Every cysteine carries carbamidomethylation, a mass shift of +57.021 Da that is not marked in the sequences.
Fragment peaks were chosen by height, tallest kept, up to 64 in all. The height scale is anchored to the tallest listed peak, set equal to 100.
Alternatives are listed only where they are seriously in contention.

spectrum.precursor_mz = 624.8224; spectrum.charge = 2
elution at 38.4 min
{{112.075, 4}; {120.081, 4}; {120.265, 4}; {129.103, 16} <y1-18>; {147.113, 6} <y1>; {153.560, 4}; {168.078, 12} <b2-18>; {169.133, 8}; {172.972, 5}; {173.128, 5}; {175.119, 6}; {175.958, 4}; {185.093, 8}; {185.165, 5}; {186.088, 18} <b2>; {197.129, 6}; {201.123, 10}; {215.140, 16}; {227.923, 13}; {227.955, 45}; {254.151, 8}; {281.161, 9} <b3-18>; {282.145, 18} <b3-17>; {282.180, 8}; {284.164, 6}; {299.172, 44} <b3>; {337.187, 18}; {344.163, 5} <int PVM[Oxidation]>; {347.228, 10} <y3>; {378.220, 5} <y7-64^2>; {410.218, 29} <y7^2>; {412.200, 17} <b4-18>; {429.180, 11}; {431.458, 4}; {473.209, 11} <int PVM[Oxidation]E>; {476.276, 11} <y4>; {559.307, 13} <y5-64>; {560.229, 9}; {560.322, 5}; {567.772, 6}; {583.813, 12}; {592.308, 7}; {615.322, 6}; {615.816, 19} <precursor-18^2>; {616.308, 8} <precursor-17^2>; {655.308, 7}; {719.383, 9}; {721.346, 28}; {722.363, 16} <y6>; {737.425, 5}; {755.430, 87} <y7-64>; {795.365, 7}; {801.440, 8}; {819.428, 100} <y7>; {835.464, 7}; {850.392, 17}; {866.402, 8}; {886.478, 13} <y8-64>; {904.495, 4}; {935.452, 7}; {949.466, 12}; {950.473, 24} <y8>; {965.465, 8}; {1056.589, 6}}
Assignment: QGLMPVM[Oxidation]ESLK - confident, 99%
Molecular formula: C53H93N13O17S2 | Calculated mass: 1247.6254 Da | Explained intensity: 56% | Bonds covered: 7 of 10 | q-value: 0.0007 | Protein match: Apolipoprotein A-I (Apoa1, G5BQH5) | Taxon: Heterocephalus glaber | Residues whose order the peaks leave open: Q1-G2, V6-M7, S9-L10

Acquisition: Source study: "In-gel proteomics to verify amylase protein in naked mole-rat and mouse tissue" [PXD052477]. The study covers Mus musculus and Heterocephalus glaber. The study asks how naked mole-rat hearts handle glycogen under anoxia and whether amylase protein is present in naked mole-rat and mouse organs. Heart, liver and brain homogenates from both species were separated by SDS-PAGE, and bands in the expected amylase size ranges were excised and analysed by proteomics to verify amylase. Digest: trypsin. Instrument: Orbitrap Exploris 480 (fragmentation by HCD).